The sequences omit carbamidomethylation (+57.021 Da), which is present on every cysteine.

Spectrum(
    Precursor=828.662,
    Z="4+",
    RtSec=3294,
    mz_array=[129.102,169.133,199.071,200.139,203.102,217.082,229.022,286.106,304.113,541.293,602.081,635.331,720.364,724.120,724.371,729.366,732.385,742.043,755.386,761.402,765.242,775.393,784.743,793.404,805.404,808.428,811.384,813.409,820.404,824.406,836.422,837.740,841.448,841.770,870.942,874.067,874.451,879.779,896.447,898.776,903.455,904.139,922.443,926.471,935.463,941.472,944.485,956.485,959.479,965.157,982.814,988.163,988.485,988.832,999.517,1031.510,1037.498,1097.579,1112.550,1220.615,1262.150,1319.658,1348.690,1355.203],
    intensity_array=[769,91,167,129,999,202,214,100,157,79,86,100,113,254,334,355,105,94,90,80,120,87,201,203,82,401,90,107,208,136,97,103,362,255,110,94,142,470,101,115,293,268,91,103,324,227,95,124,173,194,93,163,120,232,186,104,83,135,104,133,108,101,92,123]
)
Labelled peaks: int. SE-H2O at 199.071; b2 at 200.139; y2 at 203.102; int. SE at 217.082; int. DST-H2O at 286.106; int. DST at 304.113; b12^2 at 635.331; b14-H2O^2 at 720.364; b14^2 at 729.366; b23^3 at 784.743; b24^3 at 808.428; parent-NH3^4 at 824.406; b25^3 at 841.448; b17^2 at 870.942; b26^3 at 879.779; b27^3 at 903.455; b18-H2O^2 at 926.471; b18^2 at 935.463; b28^3 at 941.472; b29^3 at 965.157; b19^2 at 999.517; b10 at 1097.579
Shortlist:
1. KAPTTVEDRVGDSTPVSEKPVSAAVDANASESP | 0.90
Mods: none
Bonds covered: 15 of 32
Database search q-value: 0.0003
Source protein: Golgi reassembly-stacking protein 2 (GORASP2, Q9H8Y8)
Precursor neutral mass: 3310.619 Da
Residues whose order the peaks leave open: K1-A2, P3-V10, G11-D12, S13-T14, P15-S17, P20-A23, S30-E31, S32-P33

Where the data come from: The sample derives from Homo sapiens. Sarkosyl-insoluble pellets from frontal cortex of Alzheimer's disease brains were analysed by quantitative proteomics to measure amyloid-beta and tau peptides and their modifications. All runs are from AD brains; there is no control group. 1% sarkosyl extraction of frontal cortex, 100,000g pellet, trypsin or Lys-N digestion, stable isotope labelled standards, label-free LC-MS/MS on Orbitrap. Recorded for this sample: material: frontal cortex; clinical group: Alzheimer's disease. enzyme=Lys-N. Note that the data were acquired on Orbitrap Eclipse with HCD fragmentation.